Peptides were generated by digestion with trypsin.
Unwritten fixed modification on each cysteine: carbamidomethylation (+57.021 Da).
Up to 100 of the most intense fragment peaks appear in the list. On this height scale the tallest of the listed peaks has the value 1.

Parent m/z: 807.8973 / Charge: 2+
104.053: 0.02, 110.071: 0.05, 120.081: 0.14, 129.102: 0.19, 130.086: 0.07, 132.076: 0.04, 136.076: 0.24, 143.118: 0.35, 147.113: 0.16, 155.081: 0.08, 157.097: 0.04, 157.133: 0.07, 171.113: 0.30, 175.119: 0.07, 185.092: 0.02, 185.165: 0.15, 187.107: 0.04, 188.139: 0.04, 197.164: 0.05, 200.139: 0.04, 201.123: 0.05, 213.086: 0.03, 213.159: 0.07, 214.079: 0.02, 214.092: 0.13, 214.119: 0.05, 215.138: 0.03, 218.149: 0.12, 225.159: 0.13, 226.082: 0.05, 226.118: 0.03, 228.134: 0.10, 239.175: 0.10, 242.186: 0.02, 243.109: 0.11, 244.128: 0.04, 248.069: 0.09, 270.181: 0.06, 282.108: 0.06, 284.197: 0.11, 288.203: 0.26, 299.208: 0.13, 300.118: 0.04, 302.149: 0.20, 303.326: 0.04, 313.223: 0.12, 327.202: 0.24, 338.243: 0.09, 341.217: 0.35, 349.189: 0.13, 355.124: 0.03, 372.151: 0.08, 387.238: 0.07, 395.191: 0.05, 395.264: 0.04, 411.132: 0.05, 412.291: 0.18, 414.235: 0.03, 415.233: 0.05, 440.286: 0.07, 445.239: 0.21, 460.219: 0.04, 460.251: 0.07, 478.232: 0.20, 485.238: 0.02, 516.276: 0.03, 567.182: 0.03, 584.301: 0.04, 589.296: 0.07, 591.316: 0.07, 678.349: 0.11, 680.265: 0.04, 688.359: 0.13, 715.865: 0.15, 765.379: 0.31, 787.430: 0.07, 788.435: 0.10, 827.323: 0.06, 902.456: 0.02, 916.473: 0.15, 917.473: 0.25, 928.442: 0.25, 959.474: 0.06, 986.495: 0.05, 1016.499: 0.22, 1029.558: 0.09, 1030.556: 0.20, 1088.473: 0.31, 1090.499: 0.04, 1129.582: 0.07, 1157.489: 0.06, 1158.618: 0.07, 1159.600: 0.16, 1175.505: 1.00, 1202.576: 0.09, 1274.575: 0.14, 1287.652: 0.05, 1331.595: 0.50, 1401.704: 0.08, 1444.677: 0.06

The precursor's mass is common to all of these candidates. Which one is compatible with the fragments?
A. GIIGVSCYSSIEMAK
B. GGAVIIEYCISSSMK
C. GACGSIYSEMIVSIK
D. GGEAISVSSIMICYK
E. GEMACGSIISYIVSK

A.

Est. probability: 0.99
Peak annotations:
- y10, 1175.51
- y12, 1331.60
- a2, 143.12
- b4, 341.22
- y7, 765.38
- y9, 1088.47
- b2, 171.11
- y8, 928.44
- imm Y, 136.08
- y4, 478.23
- y1-H2O, 129.10
- a5, 412.29
- y1, 147.11
- y11, 1274.58
- y3, 349.19
- a4, 313.22
- y2, 218.15
- y6, 678.35
- b3, 284.20
- int. SC, 248.07
- b5, 440.29
- y1-NH3, 130.09
- y5, 591.32
- int. IGV, 270.18
- y13, 1444.68
- y10-H2O, 1157.49
- int. SCY, 411.13
- y2-NH3, 201.12
- y4-H2O, 460.22
- int. GV, 157.10
- int. VS, 187.11
- int. GVS, 244.13
- y2-H2O, 200.14
- int. GVS-H2O, 226.12
- imm M, 104.05
Probable co-eluting peptide: IVNQEIEVVEGDIR [z=2] - y1 175.12, b2 213.16, y2 288.20, b3 327.20, y4 460.25, b5 584.30, y5 589.30, y6 688.36, y7 787.43, y8 916.47, y9 1029.56